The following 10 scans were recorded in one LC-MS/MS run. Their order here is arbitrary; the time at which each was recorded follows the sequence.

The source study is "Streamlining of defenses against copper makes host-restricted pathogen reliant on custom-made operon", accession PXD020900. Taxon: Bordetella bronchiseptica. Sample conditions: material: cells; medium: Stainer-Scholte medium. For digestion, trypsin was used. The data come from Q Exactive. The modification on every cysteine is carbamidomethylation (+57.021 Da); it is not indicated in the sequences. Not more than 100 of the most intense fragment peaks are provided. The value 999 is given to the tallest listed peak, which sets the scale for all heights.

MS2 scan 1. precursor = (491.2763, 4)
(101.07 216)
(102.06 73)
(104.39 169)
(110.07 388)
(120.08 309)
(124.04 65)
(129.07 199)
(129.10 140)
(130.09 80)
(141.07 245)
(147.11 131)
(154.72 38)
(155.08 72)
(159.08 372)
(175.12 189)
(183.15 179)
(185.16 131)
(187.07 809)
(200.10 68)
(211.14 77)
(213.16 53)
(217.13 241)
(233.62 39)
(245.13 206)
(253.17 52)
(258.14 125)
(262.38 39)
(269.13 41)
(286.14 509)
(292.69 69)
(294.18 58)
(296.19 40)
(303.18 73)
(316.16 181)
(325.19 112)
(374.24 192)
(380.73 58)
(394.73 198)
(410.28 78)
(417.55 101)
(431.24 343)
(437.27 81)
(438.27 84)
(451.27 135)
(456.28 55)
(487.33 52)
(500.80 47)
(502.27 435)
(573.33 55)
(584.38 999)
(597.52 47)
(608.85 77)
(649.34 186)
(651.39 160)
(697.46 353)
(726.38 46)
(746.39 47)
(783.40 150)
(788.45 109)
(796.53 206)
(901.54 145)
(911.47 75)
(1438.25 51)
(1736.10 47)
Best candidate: IRPGVQHLPFAPFAGAQR
Probability correct: 0.99
Assignments:
101.07	Imm-Q
110.07	Imm-H
120.08	Imm-F
175.12	y1
200.10	int AGA
253.17	b2-NH3
303.18	y2
316.16	int PFA
394.73	b7(2+)
431.24	y4
451.27	b8(2+)
502.27	y5
573.33	b10(2+)
608.85	b11(2+)
649.34	y6
651.39	b6
746.39	y7
788.45	b7
901.54	b8
Further peaks fit a co-eluting peptide: GEVLPIGGLK (2+), giving y1 147.11, b2 187.07, b3 286.14, y6 584.38, y7 697.46, y8 796.53
RT: 142.6 min

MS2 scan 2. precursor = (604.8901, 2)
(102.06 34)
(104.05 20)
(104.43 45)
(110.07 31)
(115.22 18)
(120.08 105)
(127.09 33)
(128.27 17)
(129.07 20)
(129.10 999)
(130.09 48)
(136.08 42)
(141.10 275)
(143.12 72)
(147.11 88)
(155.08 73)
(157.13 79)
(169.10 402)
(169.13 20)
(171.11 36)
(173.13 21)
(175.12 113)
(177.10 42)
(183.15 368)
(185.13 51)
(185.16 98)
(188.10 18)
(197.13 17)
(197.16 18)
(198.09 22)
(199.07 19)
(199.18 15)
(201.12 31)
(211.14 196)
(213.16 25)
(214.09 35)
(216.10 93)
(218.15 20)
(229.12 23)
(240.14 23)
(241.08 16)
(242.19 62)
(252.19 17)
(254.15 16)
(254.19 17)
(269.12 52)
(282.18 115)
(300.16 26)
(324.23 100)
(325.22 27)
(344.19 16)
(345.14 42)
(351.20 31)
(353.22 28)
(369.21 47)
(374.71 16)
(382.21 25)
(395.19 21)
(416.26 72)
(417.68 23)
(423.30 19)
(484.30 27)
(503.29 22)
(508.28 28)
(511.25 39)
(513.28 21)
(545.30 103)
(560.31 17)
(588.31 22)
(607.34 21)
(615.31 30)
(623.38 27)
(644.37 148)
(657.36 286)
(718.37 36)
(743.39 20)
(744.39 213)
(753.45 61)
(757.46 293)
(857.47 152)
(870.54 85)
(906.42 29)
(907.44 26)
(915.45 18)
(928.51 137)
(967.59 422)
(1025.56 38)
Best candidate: LKPILVEAVAR
Probability correct: 0.99
Assignments:
102.06	Imm-E
175.12	y1
242.19	b2
300.16	int VEA
324.23	b6-NH3(2+)
416.26	y4
423.30	int PILV
484.30	y9(2+)
545.30	y5
644.37	y6
757.46	y7
870.54	y8
967.59	y9
RT: 120.5 min

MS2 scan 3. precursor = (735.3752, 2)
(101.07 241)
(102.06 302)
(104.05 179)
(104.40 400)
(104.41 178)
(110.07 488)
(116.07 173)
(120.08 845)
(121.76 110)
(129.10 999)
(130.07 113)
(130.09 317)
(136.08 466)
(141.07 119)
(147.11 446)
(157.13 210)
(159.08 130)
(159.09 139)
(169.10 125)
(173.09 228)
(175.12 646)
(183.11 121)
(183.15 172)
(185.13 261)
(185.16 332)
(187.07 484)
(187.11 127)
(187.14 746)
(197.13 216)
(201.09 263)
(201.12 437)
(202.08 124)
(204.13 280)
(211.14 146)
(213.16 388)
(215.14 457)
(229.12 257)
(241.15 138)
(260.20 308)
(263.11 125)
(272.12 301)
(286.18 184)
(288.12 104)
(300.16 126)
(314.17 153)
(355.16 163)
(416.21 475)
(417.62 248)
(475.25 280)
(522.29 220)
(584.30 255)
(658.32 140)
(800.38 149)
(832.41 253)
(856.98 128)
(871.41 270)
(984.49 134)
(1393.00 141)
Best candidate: TLAEALADTPAPDGK
Probability correct: 0.99
Assignments:
102.06	Imm-E
129.10	y1-H2O
130.09	y1-NH3
147.11	y1
187.11	y2-NH3
187.14	a2
197.13	b2-H2O
204.13	y2
215.14	b2
272.12	int AEA
286.18	b3
288.12	int ADT
314.17	int LAE
416.21	y4
584.30	y6
800.38	y8
871.41	y9
984.49	y10
RT: 134.1 min

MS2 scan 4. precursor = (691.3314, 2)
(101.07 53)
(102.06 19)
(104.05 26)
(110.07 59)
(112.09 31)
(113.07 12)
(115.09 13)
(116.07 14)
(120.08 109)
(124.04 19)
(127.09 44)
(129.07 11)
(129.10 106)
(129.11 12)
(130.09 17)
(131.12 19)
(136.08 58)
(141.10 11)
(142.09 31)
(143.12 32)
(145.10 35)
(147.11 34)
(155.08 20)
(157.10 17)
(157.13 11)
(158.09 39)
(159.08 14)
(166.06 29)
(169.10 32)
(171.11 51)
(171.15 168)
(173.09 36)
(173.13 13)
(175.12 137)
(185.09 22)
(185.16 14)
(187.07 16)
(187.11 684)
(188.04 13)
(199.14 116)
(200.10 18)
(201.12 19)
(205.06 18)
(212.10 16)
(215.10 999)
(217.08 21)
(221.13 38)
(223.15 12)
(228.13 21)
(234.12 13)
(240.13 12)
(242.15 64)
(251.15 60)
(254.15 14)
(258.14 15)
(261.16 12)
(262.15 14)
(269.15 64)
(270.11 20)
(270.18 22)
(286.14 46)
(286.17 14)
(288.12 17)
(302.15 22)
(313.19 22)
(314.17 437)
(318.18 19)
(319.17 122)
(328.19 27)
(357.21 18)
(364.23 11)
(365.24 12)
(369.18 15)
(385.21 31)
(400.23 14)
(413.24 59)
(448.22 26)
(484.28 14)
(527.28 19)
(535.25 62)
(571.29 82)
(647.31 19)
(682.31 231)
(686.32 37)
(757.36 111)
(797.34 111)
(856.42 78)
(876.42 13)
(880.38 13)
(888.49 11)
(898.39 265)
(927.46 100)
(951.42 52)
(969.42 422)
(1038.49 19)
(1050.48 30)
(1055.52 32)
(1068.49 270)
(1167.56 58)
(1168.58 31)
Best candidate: DVVVATDFSEGSR
Probability correct: 0.99
Assignments:
102.06	Imm-E
112.09	Imm-R-NH3
120.08	Imm-F
129.11	Imm-R
143.12	int VA-CO
145.10	int AT-CO
155.08	int AT-H2O
158.09	y1-NH3
159.08	int EG-CO
171.11	int VA
171.15	int VV-CO
173.09	int AT
175.12	y1
187.07	int EG
187.11	a2
199.14	int VV
215.10	b2
217.08	int TD
262.15	y2
270.11	int ATD-H2O
270.18	int VVA
286.17	a3
288.12	int ATD
302.15	y3-NH3
314.17	b3
319.17	y3
413.24	b4
448.22	y4
484.28	b5
535.25	y5
682.31	y6
797.34	y7
880.38	y8-H2O
898.39	y8
951.42	y9-H2O
969.42	y9
1050.48	y10-H2O
1068.49	y10
1167.56	y11
RT: 133.2 min

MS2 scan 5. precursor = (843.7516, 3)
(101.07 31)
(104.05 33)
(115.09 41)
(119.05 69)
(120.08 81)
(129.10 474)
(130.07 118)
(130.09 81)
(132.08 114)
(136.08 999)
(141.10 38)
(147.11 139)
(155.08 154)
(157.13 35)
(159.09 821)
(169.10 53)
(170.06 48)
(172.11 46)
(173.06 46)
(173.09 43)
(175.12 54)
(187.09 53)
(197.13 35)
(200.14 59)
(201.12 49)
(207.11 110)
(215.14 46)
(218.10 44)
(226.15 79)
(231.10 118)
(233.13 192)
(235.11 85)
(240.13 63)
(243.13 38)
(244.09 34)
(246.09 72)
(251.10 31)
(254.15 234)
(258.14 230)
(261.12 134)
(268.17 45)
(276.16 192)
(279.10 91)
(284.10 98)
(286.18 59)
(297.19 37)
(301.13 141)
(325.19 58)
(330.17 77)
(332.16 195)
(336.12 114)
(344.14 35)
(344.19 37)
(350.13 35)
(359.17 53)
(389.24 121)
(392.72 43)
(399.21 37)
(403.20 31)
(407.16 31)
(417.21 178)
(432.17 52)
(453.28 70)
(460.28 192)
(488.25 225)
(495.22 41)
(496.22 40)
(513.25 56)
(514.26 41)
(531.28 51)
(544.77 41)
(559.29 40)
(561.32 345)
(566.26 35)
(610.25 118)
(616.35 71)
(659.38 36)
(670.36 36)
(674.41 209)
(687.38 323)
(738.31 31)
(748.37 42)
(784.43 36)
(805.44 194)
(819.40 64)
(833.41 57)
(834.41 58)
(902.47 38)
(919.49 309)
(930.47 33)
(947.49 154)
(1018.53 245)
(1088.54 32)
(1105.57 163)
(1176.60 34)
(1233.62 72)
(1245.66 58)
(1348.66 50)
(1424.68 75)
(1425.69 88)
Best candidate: KAPGVYAPYAYDGAWNMITAIEK
Probability correct: 0.99
Assignments:
104.05	Imm-M
129.10	y1-H2O
130.09	y1-NH3
136.08	Imm-Y
147.11	y1
155.08	int PG
159.09	Imm-W
169.10	b4-NH3(2+)
173.06	int DG
173.09	int TA
197.13	int IT-H2O
200.14	b2
207.11	int YA-CO
215.14	int IT
218.10	int NM-CO
233.13	int PY-CO
235.11	int YA
243.13	int IE
244.09	int DGA
246.09	int NM
251.10	int YD-CO
254.15	int PGV
258.14	y2-H2O
261.12	int PY
268.17	int ITA-H2O
276.16	y2
279.10	int YD
286.18	int ITA
297.19	b3
301.13	int WN
325.19	int APGV
332.16	int YAP
336.12	int YDG
344.19	b7(2+)
350.13	int AYD
359.17	int NMI
389.24	y3
392.72	b8(2+)
403.20	int APYA
407.16	int AYDG
417.21	int PGVY
432.17	int WNM
453.28	b5
460.28	y4
488.25	int PGVYA
495.22	int YAPY
544.77	y9-NH3(2+)
561.32	y5
610.25	int PYAYD
616.35	b6
659.38	a7
670.36	b7-NH3
674.41	y6
687.38	b7
784.43	b8
805.44	y7
919.49	y8
930.47	b9-NH3
947.49	b9
1018.53	b10
1105.57	y9
1176.60	y10
1233.62	y11
1348.66	y12
1424.68	b14
1425.69	b14 iso1
RT: 186.9 min

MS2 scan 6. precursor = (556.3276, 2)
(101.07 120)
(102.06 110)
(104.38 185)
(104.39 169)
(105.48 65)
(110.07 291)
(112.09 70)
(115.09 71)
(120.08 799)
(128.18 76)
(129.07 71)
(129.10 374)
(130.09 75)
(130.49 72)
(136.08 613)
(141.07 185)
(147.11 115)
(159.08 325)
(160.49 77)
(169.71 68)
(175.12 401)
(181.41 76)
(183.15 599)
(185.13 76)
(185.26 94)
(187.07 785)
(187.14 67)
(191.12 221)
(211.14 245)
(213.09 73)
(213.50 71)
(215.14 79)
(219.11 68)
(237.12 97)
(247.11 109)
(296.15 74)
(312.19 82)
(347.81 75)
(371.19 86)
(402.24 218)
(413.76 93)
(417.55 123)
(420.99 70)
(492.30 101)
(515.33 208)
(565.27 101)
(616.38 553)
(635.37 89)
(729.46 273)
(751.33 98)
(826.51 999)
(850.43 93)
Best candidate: GEVPLTLGAVR
Probability correct: 0.99
Assignments:
102.06	Imm-E
112.09	Imm-R-NH3
159.08	a2
175.12	y1
187.07	b2
312.19	int PLT
402.24	y4
413.76	y8(2+)
515.33	y5
616.38	y6
729.46	y7
826.51	y8
RT: 142.8 min

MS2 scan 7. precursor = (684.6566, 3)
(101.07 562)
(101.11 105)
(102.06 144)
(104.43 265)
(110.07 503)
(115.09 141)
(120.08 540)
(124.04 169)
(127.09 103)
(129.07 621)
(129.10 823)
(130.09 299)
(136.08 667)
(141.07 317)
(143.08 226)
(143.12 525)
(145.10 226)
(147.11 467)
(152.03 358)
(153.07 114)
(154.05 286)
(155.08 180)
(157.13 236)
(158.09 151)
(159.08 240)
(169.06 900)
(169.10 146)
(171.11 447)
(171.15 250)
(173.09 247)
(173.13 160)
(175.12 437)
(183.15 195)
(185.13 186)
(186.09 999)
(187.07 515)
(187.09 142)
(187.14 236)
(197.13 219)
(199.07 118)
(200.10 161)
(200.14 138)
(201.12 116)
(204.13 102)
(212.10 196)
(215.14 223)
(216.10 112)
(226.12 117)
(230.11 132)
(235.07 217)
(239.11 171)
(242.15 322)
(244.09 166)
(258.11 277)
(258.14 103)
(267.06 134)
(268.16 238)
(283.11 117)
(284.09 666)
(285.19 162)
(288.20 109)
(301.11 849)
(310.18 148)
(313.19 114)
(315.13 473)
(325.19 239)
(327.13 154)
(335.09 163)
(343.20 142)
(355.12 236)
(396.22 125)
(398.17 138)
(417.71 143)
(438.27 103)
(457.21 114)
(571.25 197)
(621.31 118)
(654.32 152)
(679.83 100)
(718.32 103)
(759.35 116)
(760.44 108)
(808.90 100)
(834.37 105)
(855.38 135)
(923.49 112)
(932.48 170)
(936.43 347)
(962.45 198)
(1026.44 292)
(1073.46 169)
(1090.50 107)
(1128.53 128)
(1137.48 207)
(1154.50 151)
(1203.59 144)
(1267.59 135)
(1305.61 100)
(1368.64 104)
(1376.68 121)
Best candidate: GQDAAGIATLQGNHFNM(+15.99)YK
Probability correct: 0.99
Assignments:
101.07	Imm-Q
101.11	Imm-K
110.07	Imm-H
120.08	Imm-F
129.10	y1-H2O
130.09	y1-NH3
136.08	Imm-Y
147.11	y1
158.09	a2
169.06	b2-NH3
186.09	b2
200.10	int AAG
242.15	int AGI
258.11	int DAA
283.11	b3-H2O
284.09	b3-NH3
301.11	b3
310.18	y2
313.19	int AAGI
315.13	int QDA
325.19	int TLQ-H2O
343.20	int TLQ
355.12	b4-NH3
457.21	y3
571.25	y4
654.32	y5-CH4SO
718.32	y5
855.38	y6
962.45	y8-CH4SO
1026.44	y8
1090.50	y9-CH4SO
1137.48	y9-NH3
1154.50	y9
1203.59	y10-CH4SO
1267.59	y10
1368.64	y11
RT: 123.1 min

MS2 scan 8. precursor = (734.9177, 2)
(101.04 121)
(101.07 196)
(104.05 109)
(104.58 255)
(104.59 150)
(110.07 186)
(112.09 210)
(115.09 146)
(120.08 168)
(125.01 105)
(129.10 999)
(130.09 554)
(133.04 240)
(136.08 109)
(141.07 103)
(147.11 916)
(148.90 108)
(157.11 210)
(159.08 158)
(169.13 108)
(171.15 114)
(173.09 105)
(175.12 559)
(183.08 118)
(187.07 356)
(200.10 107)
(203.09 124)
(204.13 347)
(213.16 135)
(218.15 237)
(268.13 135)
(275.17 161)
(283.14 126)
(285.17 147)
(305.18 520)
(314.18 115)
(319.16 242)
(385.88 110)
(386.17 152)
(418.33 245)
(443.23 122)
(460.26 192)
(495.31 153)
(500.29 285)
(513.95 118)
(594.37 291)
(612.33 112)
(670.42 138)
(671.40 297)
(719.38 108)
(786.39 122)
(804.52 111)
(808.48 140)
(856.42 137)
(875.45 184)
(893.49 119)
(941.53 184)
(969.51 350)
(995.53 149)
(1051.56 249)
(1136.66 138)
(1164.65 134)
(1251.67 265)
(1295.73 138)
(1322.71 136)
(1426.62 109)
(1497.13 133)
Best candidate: RQPIVGGGAGTGLSAK
Probability correct: 0.99
Assignments:
101.07	Imm-Q
112.09	Imm-R-NH3
129.10	y1-H2O
130.09	y1-NH3
147.11	y1
218.15	y2
285.17	b2
305.18	y3
495.31	b4
594.37	b5
875.45	y11
893.49	b10
1051.56	b12
1136.66	a13
1164.65	b13
1251.67	b14
1322.71	b15
RT: 65.1 min

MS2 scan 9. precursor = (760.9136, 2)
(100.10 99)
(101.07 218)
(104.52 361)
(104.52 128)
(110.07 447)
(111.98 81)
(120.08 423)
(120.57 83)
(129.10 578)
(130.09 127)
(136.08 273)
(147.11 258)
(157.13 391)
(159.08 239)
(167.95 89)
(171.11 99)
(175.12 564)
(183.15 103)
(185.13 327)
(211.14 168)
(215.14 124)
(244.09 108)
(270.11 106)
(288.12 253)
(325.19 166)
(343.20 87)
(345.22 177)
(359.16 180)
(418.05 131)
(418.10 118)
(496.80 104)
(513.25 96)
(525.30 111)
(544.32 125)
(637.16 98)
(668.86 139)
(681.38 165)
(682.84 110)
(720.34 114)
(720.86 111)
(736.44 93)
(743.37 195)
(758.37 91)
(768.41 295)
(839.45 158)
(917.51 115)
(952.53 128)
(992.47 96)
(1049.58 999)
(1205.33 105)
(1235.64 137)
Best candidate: ALTGEPLASHAAGAVR
Probability correct: 0.99
Assignments:
110.07	Imm-H
157.13	a2
159.08	int TG
171.11	int AV
175.12	y1
183.15	int PL-CO
185.13	b2
211.14	int PL
215.14	int LT
270.11	int TGE-H2O
288.12	int TGE
325.19	b4-H2O
343.20	b4
525.30	y11(2+)
544.32	y6
668.86	y14(2+)
681.38	y7
768.41	y8
839.45	y9
952.53	y10
1049.58	y11
1235.64	y13
RT: 90.0 min

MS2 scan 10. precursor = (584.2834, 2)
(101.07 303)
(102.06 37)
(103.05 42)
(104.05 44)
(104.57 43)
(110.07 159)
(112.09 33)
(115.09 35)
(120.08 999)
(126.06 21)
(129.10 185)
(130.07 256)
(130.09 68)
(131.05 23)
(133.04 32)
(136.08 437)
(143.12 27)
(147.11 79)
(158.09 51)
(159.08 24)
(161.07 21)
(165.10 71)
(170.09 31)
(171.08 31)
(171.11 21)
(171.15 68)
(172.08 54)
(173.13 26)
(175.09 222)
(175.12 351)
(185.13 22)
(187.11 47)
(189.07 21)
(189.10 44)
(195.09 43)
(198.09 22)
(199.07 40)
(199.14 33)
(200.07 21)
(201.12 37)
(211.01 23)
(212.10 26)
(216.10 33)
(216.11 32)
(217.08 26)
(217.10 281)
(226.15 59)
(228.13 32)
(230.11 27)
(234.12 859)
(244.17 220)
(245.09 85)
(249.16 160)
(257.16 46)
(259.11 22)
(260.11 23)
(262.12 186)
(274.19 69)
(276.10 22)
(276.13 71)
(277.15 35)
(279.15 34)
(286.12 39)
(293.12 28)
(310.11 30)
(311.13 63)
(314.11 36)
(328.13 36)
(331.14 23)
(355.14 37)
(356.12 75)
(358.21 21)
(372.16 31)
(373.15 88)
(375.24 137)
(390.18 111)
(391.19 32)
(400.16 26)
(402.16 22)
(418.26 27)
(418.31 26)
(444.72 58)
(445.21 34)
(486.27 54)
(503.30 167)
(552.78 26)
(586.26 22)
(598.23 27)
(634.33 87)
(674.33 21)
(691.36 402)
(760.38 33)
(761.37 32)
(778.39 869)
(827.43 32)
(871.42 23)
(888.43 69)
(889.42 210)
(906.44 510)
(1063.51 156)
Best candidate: NFQSGMQTVR
Probability correct: 0.99
Assignments:
101.07	Imm-Q
104.05	Imm-M
112.09	Imm-R-NH3
120.08	Imm-F
158.09	y1-NH3
161.07	int GM-CO
173.13	int TV-CO
175.12	y1
189.07	int GM
198.09	int QS-H2O
201.12	int TV
212.10	int QT-H2O
216.10	int QS
230.11	int QT
234.12	a2
245.09	b2-NH3
257.16	y2-NH3
260.11	int MQ
262.12	b2
274.19	y2
276.10	int SGM
276.13	int FQ
358.21	y3-NH3
372.16	b3-H2O
373.15	b3-NH3
375.24	y3
390.18	b3
444.72	y8-H2O(2+)
445.21	y8-NH3(2+)
486.27	y4-NH3
503.30	y4
634.33	y5
674.33	y6-NH3
691.36	y6
760.38	y7-H2O
761.37	y7-NH3
778.39	y7
888.43	y8-H2O
889.42	y8-NH3
906.44	y8
RT: 71.8 min